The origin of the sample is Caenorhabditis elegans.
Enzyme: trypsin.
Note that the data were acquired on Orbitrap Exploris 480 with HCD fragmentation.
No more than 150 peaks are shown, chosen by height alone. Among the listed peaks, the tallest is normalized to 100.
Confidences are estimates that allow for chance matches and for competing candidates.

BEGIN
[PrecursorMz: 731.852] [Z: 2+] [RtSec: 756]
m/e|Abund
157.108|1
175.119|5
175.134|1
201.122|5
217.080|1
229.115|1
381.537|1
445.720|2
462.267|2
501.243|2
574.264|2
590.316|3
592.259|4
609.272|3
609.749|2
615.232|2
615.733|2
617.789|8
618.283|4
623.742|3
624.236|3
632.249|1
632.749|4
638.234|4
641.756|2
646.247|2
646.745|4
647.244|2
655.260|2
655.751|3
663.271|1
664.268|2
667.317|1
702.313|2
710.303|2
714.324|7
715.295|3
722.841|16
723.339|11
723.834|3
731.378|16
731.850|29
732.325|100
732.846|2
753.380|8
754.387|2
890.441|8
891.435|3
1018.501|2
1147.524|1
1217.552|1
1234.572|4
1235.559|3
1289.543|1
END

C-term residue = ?
R, that is, arginine.

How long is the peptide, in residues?
It has 12 residues.

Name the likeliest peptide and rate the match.
EVSEQHYQSVTR
Assignment confidence: 0.99

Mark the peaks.
157.108 y1-H2O, 175.119 y1, 201.122 a2, 217.080 int(SE), 229.115 b2, 445.720 y7(2+), 462.267 y4, 501.243 y8-NH3(2+), 574.264 y9(2+), 590.316 y5, 609.272 y10-NH3(2+), 617.789 y10(2+), 667.317 y11(2+), 710.303 b6, 722.841 parent-H2O(2+), 723.339 parent-H2O(2+) M+1, 723.834 parent-H2O(2+) M+2, 753.380 y6, 754.387 y6 M+1, 890.441 y7, 1018.501 y8, 1147.524 y9, 1217.552 y10-NH3, 1234.572 y10

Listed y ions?
y1, y4, y5, y6, y7, y8, y9, y10 and y11.